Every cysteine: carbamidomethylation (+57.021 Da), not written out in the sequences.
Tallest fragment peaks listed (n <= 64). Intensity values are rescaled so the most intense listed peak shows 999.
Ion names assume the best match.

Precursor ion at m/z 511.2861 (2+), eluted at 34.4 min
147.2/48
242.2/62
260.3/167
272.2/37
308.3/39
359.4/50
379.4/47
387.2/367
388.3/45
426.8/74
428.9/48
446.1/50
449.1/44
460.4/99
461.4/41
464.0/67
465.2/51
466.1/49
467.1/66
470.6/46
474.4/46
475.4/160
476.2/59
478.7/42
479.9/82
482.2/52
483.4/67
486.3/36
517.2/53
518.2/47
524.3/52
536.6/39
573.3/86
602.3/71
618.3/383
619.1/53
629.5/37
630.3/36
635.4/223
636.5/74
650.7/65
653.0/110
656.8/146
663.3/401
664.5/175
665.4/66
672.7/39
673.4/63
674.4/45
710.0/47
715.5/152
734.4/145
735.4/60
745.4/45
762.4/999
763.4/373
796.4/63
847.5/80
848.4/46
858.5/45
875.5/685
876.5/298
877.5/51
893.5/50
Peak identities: {"y1": 147.2, "y2": 260.3, "y3": 359.4, "y5": 635.4, "b2": 272.2, "b3": 387.2, "b5": 663.3, "b6": 762.4, "b7": 875.5, "y2-H2O": 242.2, "b4-H2O": 482.2, "b6-NH3": 745.4, "b7-NH3": 858.5, "a6": 734.4, "b3 13C": 388.3, "y5 13C": 636.5, "b5 13C": 664.5, "b6 13C": 763.4, "b7 13C": 876.5}
Sequences that fit:
* RDDIYVLK | 0.99
Modifications: none; Formula: C46H76N12O14; Monoisotopic mass: 1020.5604 Da; Intensity explained: 58%; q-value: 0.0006; Protein: Electron transfer flavoprotein-ubiquinone oxidoreductase (PP_4203, Q88F95); Neutral mass: 1020.558 Da; Order taken from the database: R1-D2, I4-Y5

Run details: Origin (species): Pseudomonas putida KT2440. Sample details: strain: KT2440; material: PHA granules; medium: M63 nitrogen-limited minimal medium with 15 mM sodium octanoate; time: 24 hours; extract: sucrose gradient granule isolation. Proteins were digested with trypsin. MS2 spectra: CID, acquired on LTQ Orbitrap Velos. Fragment masses are of low resolution, good to about 0.5 m/z.